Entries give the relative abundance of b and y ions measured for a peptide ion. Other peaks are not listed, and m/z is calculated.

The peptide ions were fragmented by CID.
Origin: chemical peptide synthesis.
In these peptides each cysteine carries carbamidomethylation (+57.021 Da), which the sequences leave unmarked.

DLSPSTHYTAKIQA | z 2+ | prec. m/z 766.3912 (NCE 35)
  m/z 229.118 intensité 300 b2+
  m/z 316.150 intensité 600 b3+
  m/z 331.198 intensité 600 y3+
  m/z 459.293 intensité 1100 y4+
  m/z 500.235 intensité 500 b5+
  m/z 516.777 intensité 100 y9++
  m/z 530.330 intensité 900 y5+
  m/z 601.283 intensité 1100 b6+
  m/z 608.820 intensité 10000 y11++
  m/z 631.377 intensité 1500 y6+
  m/z 652.336 intensité 5898 y12++
  m/z 657.838 intensité 2600 b12++
  m/z 708.878 intensité 4199 y13++
  m/z 721.867 intensité 7900 b13++
  m/z 738.342 intensité 2700 b7+
  m/z 794.441 intensité 2000 y7+
  m/z 901.405 intensité 1400 b8+
  m/z 931.500 intensité 1600 y8+
  m/z 1002.453 intensité 1300 b9+
  m/z 1032.547 intensité 500 y9+
  m/z 1073.490 intensité 1801 b10+
  m/z 1119.579 intensité 200 y10+
  m/z 1201.585 intensité 3201 b11+
  m/z 1216.632 intensité 1400 y11+
  m/z 1303.664 intensité 400 y12+
  m/z 1314.669 intensité 2100 b12+

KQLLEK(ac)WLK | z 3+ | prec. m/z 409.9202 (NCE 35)
  m/z 130.602 intensité 200 y2++
  m/z 147.113 intensité 3701 y1+
  m/z 223.642 intensité 1400 y3++
  m/z 242.168 intensité 3000 b4++
  m/z 257.161 intensité 500 b2+
  m/z 260.197 intensité 3401 y2+
  m/z 306.689 intensité 5000 b5++
  m/z 308.694 intensité 4299 y4++
  m/z 370.245 intensité 8701 b3+
  m/z 373.216 intensité 5200 y5++
  m/z 391.742 intensité 8901 b6++
  m/z 429.758 intensité 3301 y6++
  m/z 446.276 intensité 7700 y3+
  m/z 483.329 intensité 8101 b4+
  m/z 484.782 intensité 5200 b7++
  m/z 486.300 intensité 1600 y7++
  m/z 541.324 intensité 8701 b8++
  m/z 550.329 intensité 1000 y8++
  m/z 612.372 intensité 1801 b5+
  m/z 616.382 intensité 10000 y4+
  m/z 745.424 intensité 4299 y5+
  m/z 782.477 intensité 1000 b6+
  m/z 968.556 intensité 600 b7+

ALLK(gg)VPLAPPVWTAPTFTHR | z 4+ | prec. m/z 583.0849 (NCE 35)
  m/z 185.128 intensité 300 b2+
  m/z 298.213 intensité 200 b3+
  m/z 320.213 intensité 200 b5++
  m/z 368.739 intensité 100 b6++
  m/z 379.701 intensité 300 y6++
  m/z 425.281 intensité 300 b7++
  m/z 438.231 intensité 200 y11+++
  m/z 460.800 intensité 700 b8++
  m/z 470.582 intensité 10000 y12+++
  m/z 494.261 intensité 800 y13+++
  m/z 509.326 intensité 200 b9++
  m/z 540.350 intensité 300 b4+
  m/z 558.783 intensité 300 y9++
  m/z 564.307 intensité 5698 y15+++
  m/z 597.330 intensité 500 y16+++
  m/z 639.419 intensité 1600 b5+
  m/z 656.844 intensité 900 y11++
  m/z 678.042 intensité 1700 y17+++
  m/z 700.427 intensité 200 b12++
  m/z 705.370 intensité 3701 y12++
  m/z 715.737 intensité 9302 y18+++
  m/z 736.472 intensité 500 b6+
  m/z 740.888 intensité 1000 y13++
  m/z 750.951 intensité 100 b13++
  m/z 758.394 intensité 300 y6+
  m/z 797.430 intensité 200 y14++
  m/z 845.957 intensité 2400 y15++
  m/z 849.556 intensité 300 b7+
  m/z 895.491 intensité 100 y16++
  m/z 920.593 intensité 1500 b8+

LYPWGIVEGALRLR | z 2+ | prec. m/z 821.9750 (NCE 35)
  m/z 277.155 intensité 100 b2+
  m/z 288.203 intensité 200 y2+
  m/z 513.825 intensité 100 y9++
  m/z 542.335 intensité 400 y10++
  m/z 617.308 intensité 200 b5+
  m/z 628.425 intensité 100 y5+
  m/z 635.375 intensité 300 y11++
  m/z 683.901 intensité 10000 y12++
  m/z 685.447 intensité 3101 y6+
  m/z 730.392 intensité 300 b6+
  m/z 765.433 intensité 1300 y13++
  m/z 814.489 intensité 200 y7+
  m/z 913.558 intensité 800 y8+
  m/z 958.503 intensité 400 b8+
  m/z 1026.642 intensité 200 y9+
  m/z 1083.663 intensité 600 y10+
  m/z 1269.743 intensité 200 y11+
  m/z 1355.747 intensité 400 b12+
  m/z 1366.795 intensité 400 y12+
  m/z 1468.831 intensité 500 b13+